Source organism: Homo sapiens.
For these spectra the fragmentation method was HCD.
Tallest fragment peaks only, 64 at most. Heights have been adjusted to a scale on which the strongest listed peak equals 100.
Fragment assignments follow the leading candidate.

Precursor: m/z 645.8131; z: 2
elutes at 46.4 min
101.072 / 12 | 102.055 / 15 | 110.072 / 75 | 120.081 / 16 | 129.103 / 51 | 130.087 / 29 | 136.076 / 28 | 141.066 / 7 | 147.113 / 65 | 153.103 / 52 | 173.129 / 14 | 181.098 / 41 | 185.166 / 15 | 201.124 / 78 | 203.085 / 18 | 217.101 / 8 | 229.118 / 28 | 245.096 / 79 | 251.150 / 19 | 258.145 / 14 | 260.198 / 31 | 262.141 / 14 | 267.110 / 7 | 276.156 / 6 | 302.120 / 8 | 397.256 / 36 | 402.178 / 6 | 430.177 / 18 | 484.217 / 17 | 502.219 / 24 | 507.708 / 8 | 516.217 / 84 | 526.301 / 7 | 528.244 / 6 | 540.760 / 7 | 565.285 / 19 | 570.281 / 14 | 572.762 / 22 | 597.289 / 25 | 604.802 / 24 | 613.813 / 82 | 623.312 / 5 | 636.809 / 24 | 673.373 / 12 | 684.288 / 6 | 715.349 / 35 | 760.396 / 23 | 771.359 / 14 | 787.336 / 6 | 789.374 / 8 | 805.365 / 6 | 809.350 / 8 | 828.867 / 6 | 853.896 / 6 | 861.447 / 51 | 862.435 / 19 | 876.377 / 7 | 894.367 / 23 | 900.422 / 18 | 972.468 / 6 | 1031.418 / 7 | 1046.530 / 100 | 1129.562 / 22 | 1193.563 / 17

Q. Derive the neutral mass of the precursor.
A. 1289.612 Da, found by subtracting 1.00728 from the m/z and multiplying the difference by 2.

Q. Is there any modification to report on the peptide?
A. Yes: oxidation on M2.

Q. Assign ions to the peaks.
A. imm Q (101.072) | imm E (102.055) | imm H (110.072) | imm F (120.081) | y1-H2O (129.103) | y1-NH3 (130.087) | y1 (147.113) | b2-CH4SO (181.098) | a2 (217.101) | b2 (245.096) | internal-HL (251.150) | y2 (260.198) | internal-EH (267.110) | b3 (302.120) | y3 (397.256) | b4 (430.177) | b9-NH3++ (507.708) | b9++ (516.217) | y4 (526.301) | y10-CH4SO++ (565.285) | b10++ (572.762) | y10++ (597.289) | prec-CH4SO++ (613.813) | prec-H2O++ (636.809) | y5 (673.373) | y6 (760.396) | y7 (861.447) | b8 (894.367) | y8-NH3 (972.468) | b9 (1031.418) | y9 (1046.530) | y10-CH4SO (1129.562) | y10 (1193.563)

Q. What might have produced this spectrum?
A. PM[+15.9949]GQTSFEHLK
Match probability: 99%

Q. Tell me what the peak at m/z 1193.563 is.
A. Ion: y10. m/z: 1193.563. Corresponds to the last 10 residues (MGQTSFEHLK), charge 1+.

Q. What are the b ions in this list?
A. b2, b3, b4, b8, b9 and b10.

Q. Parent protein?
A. Putative protein-lysine deacylase ABHD14B (ABHD14B, Q96IU4), residues 163 to 173.